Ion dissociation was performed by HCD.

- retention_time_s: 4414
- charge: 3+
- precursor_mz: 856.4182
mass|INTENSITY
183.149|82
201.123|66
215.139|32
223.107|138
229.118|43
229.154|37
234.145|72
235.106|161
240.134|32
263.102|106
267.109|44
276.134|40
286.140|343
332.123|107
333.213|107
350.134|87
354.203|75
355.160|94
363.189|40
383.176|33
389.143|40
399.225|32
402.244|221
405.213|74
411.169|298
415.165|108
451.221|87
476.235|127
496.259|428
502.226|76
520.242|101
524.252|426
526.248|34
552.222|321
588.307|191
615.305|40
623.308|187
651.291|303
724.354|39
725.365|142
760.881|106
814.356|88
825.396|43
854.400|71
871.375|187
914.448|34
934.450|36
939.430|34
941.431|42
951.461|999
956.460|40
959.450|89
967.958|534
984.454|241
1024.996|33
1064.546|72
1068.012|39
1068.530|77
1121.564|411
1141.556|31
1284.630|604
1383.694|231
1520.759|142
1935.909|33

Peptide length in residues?
23 residues long.

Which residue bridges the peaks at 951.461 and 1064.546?
It works out to 113.085, which fits leucine or isoleucine (L/I) (residue mass 113.084).

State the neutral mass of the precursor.
Mass (neutral) 2566.233 Da, computed as (m/z − 1.00728) × 3.

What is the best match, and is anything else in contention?
GLDFSLPGMEHVYGIPEHADNLR, high, 99%

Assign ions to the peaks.
201.123 internal SL
229.118 internal LD
235.106 internal FS
263.102 internal DF
267.109 internal EH
286.140 b_3
332.123 internal DFS-H2O
350.134 internal DFS
363.189 y_6 2+
402.244 y_3
415.165 internal PGME
476.235 y_8 2+
502.226 b_5-H2O
520.242 b_5
552.222 internal PGMEH
588.307 y_5
615.305 b_6-H2O
651.291 internal PGMEHV
725.365 y_6
760.881 y_13 2+
825.396 y_14 2+
854.400 y_7
951.461 y_8
959.450 y_17-NH3 2+
967.958 y_17 2+
1064.546 y_9
1068.012 y_19 2+
1121.564 y_10
1141.556 y_20 2+
1284.630 y_11
1383.694 y_12
1520.759 y_13